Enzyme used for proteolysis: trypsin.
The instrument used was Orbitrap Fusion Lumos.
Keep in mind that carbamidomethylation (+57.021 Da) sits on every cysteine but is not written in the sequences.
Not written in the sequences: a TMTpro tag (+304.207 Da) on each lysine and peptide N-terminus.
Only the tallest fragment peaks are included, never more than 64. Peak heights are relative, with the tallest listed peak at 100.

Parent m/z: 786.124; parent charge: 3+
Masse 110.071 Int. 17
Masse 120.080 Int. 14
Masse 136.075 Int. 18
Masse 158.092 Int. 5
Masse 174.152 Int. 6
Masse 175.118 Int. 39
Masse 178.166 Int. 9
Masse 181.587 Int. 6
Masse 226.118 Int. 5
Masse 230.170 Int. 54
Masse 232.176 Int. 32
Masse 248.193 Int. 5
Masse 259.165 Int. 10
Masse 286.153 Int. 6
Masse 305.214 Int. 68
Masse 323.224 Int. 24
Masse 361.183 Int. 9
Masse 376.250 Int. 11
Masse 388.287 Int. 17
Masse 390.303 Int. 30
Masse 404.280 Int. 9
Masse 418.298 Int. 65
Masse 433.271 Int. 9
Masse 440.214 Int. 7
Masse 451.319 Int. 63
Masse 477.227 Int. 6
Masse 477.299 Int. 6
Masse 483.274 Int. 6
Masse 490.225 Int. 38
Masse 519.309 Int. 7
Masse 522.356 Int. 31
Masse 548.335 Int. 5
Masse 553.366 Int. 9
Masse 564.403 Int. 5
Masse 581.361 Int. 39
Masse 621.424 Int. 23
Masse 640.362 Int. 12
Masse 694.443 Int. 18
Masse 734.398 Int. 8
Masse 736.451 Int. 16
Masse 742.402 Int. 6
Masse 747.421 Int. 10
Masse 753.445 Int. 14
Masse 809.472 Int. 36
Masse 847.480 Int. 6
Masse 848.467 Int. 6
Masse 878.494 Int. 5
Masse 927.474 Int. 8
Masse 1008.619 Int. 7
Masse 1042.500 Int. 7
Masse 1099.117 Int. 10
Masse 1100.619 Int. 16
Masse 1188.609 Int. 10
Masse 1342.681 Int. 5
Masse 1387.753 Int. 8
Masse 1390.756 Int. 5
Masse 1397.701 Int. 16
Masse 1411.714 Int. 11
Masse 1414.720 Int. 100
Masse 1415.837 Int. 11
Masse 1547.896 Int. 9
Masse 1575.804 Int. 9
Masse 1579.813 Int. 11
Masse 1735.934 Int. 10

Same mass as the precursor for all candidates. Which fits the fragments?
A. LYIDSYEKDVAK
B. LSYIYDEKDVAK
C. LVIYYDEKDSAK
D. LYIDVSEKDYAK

Best fit: A

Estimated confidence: 99%
Peak assignments: {"136.075": "immonium Y", "305.214": "tag ion", "390.303": "a1", "418.298": "b1", "451.319": "y1", "522.356": "y2", "553.366": "a2", "581.361": "b2", "621.424": "y3", "694.443": "b3", "736.451": "y4", "809.472": "b4", "878.494": "b5-H2O", "1188.609": "b7", "1547.896": "y8", "1735.934": "b9"}